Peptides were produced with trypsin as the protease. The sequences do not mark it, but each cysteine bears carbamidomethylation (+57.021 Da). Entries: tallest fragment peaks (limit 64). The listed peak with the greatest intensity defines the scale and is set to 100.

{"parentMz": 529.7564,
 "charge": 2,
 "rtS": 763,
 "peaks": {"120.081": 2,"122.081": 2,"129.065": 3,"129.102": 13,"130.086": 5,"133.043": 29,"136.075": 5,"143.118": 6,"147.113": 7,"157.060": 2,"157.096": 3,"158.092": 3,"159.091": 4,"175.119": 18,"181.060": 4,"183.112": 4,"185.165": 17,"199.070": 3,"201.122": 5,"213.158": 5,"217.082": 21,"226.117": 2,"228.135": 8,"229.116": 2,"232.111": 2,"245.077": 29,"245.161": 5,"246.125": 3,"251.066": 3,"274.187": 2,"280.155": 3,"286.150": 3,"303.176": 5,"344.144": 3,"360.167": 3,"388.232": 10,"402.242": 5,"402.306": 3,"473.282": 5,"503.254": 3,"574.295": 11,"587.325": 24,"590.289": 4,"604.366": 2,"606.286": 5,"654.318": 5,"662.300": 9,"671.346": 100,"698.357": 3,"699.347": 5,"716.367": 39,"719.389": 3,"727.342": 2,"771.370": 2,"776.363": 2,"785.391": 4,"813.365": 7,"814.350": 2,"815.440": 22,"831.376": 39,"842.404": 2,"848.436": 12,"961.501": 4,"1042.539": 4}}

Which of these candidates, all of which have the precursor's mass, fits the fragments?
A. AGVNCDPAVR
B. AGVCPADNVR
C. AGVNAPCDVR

Chosen: B (AGVCPADNVR). Matched fragment ions of the b and y series: 5 for A, 9 for B and 5 for C.

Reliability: 99%
Fragment annotation:
- 671.35: y6
- 831.38: y7
- 133.04: Imm-C(cam)
- 175.12: y1
- 574.30: y5
- 388.23: y3
- 228.14: b3
- 813.37: y7-H2O
- 654.32: y6-NH3
- 503.25: y4
- 158.09: y1-NH3
- 129.07: b2
- 814.35: y7-NH3
- 274.19: y2